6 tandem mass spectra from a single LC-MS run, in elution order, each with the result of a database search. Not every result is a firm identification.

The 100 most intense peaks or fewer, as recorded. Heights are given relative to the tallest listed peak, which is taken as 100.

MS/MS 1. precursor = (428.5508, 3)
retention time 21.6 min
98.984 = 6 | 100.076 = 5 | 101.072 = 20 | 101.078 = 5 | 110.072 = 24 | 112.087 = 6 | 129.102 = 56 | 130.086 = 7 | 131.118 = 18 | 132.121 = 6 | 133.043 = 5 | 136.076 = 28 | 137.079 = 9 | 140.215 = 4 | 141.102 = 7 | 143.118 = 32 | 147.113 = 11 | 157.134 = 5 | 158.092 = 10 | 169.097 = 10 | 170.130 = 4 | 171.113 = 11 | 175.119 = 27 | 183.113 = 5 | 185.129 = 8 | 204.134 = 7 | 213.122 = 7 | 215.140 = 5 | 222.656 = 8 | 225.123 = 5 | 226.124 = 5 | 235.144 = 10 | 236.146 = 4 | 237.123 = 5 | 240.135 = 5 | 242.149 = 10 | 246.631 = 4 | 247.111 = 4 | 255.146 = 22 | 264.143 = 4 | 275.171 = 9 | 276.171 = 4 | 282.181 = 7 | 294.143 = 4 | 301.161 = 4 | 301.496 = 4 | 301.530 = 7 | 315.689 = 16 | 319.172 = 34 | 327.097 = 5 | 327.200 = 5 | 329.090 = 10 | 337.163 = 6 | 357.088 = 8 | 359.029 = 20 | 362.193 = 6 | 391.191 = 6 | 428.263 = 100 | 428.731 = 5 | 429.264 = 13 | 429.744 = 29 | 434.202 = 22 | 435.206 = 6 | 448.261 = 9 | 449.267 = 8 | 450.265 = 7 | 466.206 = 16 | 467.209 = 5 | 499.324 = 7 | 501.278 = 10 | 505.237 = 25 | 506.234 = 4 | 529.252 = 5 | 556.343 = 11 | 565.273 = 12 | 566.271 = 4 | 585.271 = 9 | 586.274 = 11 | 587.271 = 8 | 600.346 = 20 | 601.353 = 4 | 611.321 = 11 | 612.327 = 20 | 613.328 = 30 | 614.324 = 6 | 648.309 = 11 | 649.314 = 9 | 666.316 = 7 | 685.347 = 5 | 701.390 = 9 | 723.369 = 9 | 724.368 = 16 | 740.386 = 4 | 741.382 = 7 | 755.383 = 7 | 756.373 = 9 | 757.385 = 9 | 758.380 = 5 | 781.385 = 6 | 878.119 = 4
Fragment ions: 110.072: immonium H, 112.087: immonium R-NH3, 158.092: y1-NH3, 175.119: y1, 301.161: y3-H2O, 319.172: y3, 337.163: b3, 434.202: y4, 435.206: y4 iso1, 466.206: b4, 467.209: b4 iso1, 505.237: y5, 565.273: b5, 648.309: b6-H2O, 649.314: b6-H2O iso1, 666.316: b6
Proposed sequence: AAH[Carbamidomethyl]EVTLADGSR
Chance of being right: 40%
Alternative assignments: [Carbamidomethyl]-AAHEVTLADGSR (prob. 30%); anything else (prob. 30%)

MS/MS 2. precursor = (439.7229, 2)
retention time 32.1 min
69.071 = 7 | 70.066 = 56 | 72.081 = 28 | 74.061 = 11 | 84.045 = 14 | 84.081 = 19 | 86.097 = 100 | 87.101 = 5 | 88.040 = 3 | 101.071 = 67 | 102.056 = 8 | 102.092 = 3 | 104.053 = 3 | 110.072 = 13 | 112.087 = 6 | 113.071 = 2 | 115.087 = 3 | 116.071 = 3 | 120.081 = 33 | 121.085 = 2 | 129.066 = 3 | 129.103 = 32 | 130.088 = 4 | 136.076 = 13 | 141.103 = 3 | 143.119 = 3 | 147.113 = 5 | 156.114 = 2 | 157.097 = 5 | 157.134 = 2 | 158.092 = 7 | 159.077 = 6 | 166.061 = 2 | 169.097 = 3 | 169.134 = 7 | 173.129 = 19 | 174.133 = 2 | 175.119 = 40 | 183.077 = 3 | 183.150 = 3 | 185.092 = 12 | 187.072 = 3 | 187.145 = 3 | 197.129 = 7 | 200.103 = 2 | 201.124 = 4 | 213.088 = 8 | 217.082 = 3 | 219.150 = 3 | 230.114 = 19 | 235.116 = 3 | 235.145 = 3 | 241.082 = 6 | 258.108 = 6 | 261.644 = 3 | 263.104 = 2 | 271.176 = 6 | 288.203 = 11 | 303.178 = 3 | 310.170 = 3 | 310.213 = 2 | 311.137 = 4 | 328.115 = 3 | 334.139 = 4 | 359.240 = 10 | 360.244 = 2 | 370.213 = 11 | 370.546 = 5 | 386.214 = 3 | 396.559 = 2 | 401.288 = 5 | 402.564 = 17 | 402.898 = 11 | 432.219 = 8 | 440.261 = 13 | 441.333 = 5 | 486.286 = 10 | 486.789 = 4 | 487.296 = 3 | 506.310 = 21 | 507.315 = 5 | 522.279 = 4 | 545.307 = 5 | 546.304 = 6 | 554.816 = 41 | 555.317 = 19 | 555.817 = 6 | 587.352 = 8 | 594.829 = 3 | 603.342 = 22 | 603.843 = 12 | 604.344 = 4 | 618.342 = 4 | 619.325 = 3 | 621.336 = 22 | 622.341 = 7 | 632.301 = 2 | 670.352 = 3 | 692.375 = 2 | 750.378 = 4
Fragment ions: 84.045: immonium E-H2O, 86.097: immonium L/I, 87.101: immonium L/I iso1, 88.040: immonium D, 101.071: a1, 102.056: immonium E, 112.087: immonium R-NH3, 120.081: immonium F, 121.085: immonium F iso1, 129.066: b1, 158.092: y1-NH3, 175.119: y1, 230.114: a2, 258.108: b2, 271.176: y2-NH3, 288.203: y2, 334.139: int(DFA), 359.240: y3, 360.244: y3 iso1, 506.310: y4, 507.315: y4 iso1, 621.336: y5, 622.341: y5 iso1, 750.378: y6
Proposed sequence: [Carbamidomethyl]-AEDFALR
Chance of being right: 85%
Alternative assignments: anything else (prob. 15%)
Calculated mass: 877.4294 Da
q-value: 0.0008
Residues whose order the peaks leave open: none

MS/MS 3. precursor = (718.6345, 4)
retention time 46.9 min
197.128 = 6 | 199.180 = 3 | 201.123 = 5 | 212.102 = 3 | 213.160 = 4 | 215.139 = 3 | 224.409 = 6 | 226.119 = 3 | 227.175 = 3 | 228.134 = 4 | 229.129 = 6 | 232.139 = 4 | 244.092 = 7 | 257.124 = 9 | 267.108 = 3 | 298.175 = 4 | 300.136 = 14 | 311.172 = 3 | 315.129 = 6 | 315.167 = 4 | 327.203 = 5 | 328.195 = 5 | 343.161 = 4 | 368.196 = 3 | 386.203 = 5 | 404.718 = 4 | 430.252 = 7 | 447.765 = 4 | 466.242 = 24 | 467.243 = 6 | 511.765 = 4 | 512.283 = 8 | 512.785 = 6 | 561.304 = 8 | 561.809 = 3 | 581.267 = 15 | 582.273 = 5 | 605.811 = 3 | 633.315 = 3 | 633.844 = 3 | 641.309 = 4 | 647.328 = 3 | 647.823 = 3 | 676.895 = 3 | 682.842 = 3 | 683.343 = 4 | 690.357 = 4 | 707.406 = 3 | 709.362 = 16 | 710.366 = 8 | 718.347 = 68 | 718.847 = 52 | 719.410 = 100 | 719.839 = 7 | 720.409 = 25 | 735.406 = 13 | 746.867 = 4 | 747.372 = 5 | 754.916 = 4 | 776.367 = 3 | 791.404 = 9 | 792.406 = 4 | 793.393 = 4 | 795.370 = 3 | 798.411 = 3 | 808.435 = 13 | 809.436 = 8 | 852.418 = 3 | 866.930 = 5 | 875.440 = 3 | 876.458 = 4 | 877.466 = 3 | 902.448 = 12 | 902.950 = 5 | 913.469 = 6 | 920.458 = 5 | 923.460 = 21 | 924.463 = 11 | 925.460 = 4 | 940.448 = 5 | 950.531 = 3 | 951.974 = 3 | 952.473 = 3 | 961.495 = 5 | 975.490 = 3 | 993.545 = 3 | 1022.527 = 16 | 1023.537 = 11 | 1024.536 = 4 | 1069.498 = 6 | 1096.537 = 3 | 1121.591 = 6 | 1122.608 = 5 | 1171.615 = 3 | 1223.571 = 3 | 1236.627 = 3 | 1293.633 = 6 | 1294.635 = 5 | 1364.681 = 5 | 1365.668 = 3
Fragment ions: 197.128: int(LT-H2O), 199.180: int(II-CO), 215.139: int(LT), 227.175: int(II), 228.134: int(GLG), 229.129: y2-NH3, 244.092: int(AGD), 257.124: int(GAAG), 267.108: int(HE), 300.136: b2-NH3, 315.129: int(AAGD), 315.167: int(SGLG), 343.161: int(AGDV), 404.718: y7++, 430.252: b3, 447.765: b7++, 466.242: y4, 467.243: y4 iso1, 511.765: y9++, 512.283: b8++, 512.785: b8++ iso1, 561.304: y10++, 561.809: y10++ iso1, 581.267: y5, 582.273: y5 iso1, 633.844: b11++, 647.328: y12++, 647.823: y12++ iso1, 682.842: y13++, 683.343: y13++ iso1, 709.362: y6, 710.366: y6 iso1, 746.867: y15++, 747.372: y15++ iso1, 791.404: y7-NH3, 792.406: y7-NH3 iso1, 808.435: y7, 809.436: y7 iso1, 866.930: y18-NH3++, 875.440: y18++, 923.460: y8, 924.463: y8 iso1, 925.460: y8 iso2, 1022.527: y9, 1023.537: y9 iso1, 1024.536: y9 iso2, 1121.591: y10, 1236.627: y11, 1293.633: y12, 1294.635: y12 iso1, 1364.681: y13
Proposed sequence: [Carbamidomethyl]-MKIILTHEVSGLGAAGDVVDVKDGYAR
Chance of being right: 50%
Alternative assignments: MK[Carbamidomethyl]IILTHEVSGLGAAGDVVDVKDGYAR (prob. 15%); M[Carbamidomethyl]KIILTHEVSGLGAAGDVVDVKDGYAR (prob. 10%); anything else (prob. 25%)

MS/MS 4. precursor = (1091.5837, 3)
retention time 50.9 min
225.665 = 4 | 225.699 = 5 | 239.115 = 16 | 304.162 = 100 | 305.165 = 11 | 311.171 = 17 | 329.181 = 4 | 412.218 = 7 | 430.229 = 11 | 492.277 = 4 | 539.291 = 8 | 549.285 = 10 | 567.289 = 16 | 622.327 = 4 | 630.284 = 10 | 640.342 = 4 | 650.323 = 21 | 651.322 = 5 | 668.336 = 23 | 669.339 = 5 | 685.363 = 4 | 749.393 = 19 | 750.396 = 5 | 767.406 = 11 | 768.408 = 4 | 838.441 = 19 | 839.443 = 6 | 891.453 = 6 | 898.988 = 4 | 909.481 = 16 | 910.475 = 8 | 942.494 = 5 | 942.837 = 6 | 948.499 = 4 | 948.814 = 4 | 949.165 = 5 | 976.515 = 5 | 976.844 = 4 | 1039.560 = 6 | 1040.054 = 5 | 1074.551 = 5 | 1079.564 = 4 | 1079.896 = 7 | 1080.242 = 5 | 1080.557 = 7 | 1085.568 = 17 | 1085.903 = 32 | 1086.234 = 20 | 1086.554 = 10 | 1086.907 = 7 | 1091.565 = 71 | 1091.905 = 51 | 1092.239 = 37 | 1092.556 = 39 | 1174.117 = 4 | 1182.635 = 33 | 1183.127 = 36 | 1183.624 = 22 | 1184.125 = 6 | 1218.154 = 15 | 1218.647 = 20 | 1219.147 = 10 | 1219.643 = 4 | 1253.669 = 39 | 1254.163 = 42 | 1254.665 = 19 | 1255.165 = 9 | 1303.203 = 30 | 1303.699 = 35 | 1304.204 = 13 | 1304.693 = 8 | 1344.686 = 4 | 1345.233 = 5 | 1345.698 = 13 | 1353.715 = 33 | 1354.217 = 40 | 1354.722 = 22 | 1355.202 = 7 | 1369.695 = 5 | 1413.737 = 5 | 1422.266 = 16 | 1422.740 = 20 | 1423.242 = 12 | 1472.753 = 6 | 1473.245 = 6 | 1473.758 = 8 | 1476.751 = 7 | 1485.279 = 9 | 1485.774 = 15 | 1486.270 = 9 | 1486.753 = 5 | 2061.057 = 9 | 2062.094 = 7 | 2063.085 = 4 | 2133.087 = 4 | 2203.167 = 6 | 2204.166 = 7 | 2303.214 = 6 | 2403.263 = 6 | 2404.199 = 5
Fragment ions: 239.115: int(TH), 304.162: y2, 305.165: y2 iso1, 311.171: b3-H2O, 329.181: b3, 412.218: b4-H2O, 430.229: b4, 539.291: a5, 549.285: b5-H2O, 567.289: b5, 630.284: y5, 640.342: a6, 650.323: b6-H2O, 651.322: b6-H2O iso1, 668.336: b6, 669.339: b6 iso1, 685.363: y12++, 749.393: b7-H2O, 750.396: b7-H2O iso1, 767.406: b7, 768.408: b7 iso1, 838.441: b8, 839.443: b8 iso1, 909.481: b9, 1085.568: parent-H2O+++, 1085.903: parent-H2O+++ iso1, 1086.234: parent-H2O+++ iso2, 1174.117: y21-NH3++, 1182.635: y21++, 1183.127: y21++ iso1, 1183.624: y21++ iso2, 1184.125: y21++ iso3, 1218.154: y22++, 1218.647: y22++ iso1, 1219.147: y22++ iso2, 1219.643: y22++ iso3, 1253.669: y23++, 1254.163: y23++ iso1, 1254.665: y23++ iso2, 1255.165: y23++ iso3, 1303.203: y24++, 1303.699: y24++ iso1, 1304.204: y24++ iso2, 1353.715: y25++, 1354.217: y25++ iso1, 1354.722: y25++ iso2, 1413.737: y26-NH3++, 1422.266: y26++, 1485.279: b28++, 1485.774: b28++ iso1, 1486.270: b28++ iso2
Proposed sequence: [Carbamidomethyl]-GTLTHTVAAPIEIVKGEEGVLNVTRPNDER
Chance of being right: 40%
Alternative assignments: anything else (prob. 60%)

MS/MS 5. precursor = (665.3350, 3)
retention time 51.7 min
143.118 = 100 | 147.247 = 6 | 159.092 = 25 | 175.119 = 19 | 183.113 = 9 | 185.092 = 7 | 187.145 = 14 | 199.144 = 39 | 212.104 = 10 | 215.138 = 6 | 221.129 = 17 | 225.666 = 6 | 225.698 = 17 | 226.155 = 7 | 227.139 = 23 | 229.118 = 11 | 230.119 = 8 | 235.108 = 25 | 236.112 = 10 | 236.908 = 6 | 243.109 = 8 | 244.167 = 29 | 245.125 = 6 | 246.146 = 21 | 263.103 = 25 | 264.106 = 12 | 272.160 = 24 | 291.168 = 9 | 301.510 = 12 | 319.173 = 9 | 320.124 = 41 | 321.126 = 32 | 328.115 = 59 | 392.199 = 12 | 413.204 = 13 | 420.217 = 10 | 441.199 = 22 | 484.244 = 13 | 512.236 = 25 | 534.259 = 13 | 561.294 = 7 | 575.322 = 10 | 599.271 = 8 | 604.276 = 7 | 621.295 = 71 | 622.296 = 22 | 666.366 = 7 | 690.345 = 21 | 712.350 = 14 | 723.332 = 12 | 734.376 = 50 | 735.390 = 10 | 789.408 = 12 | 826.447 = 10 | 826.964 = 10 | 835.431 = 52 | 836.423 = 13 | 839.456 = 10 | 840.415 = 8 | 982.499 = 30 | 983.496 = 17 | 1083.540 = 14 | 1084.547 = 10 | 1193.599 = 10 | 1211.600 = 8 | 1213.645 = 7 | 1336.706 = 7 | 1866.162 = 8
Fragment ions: 143.118: a1, 175.119: y1, 187.145: int(TI-CO), 215.138: int(TI), 229.118: int(DL), 244.167: a2, 245.125: y2-NH3, 272.160: b2, 319.173: y3, 328.115: int(PDD), 420.217: y4, 441.199: int(PDDL), 484.244: b4, 512.236: int(PDDLA), 534.259: y5, 599.271: b5, 604.276: y6-NH3, 621.295: y6, 622.296: y6 iso1, 712.350: b6, 734.376: y7, 835.431: y8, 840.415: b8, 982.499: y9, 983.496: y9 iso1, 1083.540: y10, 1084.547: y10 iso1, 1193.599: y12-H2O, 1211.600: y12
Proposed sequence: [Carbamidomethyl]-ITPDDLAGATFTISNTGSR
Chance of being right: 65%
Alternative assignments: anything else (prob. 35%)

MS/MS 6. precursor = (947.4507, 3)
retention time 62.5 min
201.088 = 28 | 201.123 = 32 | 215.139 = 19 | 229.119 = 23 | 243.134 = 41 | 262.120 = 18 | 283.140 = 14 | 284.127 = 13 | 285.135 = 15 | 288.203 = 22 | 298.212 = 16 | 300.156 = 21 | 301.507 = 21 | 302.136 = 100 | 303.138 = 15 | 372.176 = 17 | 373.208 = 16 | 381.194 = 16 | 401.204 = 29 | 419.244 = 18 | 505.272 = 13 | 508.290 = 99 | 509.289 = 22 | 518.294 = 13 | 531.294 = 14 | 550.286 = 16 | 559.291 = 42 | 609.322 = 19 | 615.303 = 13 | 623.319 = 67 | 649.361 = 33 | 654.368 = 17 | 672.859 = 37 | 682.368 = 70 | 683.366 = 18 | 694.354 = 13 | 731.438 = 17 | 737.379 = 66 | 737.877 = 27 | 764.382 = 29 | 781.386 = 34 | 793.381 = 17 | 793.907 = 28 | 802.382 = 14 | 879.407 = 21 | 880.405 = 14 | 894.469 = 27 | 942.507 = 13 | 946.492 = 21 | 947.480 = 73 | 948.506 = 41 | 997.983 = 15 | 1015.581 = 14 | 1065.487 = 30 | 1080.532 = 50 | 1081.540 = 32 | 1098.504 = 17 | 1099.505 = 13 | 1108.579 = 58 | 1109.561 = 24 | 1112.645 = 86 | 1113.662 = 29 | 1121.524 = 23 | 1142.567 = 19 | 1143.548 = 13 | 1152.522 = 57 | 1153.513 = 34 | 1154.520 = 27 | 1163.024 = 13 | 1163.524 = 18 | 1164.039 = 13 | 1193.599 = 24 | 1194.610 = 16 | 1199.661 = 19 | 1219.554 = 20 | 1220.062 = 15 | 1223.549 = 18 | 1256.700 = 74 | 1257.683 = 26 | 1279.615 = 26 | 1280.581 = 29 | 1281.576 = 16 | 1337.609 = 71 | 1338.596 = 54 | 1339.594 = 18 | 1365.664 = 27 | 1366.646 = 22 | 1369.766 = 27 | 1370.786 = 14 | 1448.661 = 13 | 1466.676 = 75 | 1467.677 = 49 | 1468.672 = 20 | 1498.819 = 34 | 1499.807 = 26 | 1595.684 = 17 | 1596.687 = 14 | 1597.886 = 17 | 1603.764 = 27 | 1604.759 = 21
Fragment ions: 284.127: b3-H2O, 288.203: y2, 300.156: int(AEV), 302.136: b3, 303.138: b3 iso1, 373.208: a4, 401.204: b4, 508.290: y4, 509.289: y4 iso1, 623.319: y5, 694.354: y6, 781.386: y7, 793.381: y15-H2O++, 802.382: y15++, 894.469: y8, 1080.532: y10, 1081.540: y10 iso1, 1098.504: y20++, 1163.024: y21++, 1163.524: y21++ iso1, 1193.599: y11, 1194.610: y11 iso1, 1219.554: y22++, 1220.062: y22++ iso1, 1365.664: y13, 1603.764: y15, 1604.759: y15 iso1
Proposed sequence: TAEVLESDGWFHTGDIGELSADGYLR picked at isotope +2
Chance of being right: 99%
Calculated mass: 2837.3144 Da
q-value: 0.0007
Residues whose order the peaks leave open: T1-E3, S7-F11, H12-T13, G14-D15, G17-E18, G23-Y24, L25-R26

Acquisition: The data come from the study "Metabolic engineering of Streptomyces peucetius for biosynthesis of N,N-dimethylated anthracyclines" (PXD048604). The biological source of the sample is Streptomyces peucetius subsp. caesius. Proteolytic enzyme: trypsin. Mass spectrometer Q Exactive HF, fragmentation HCD.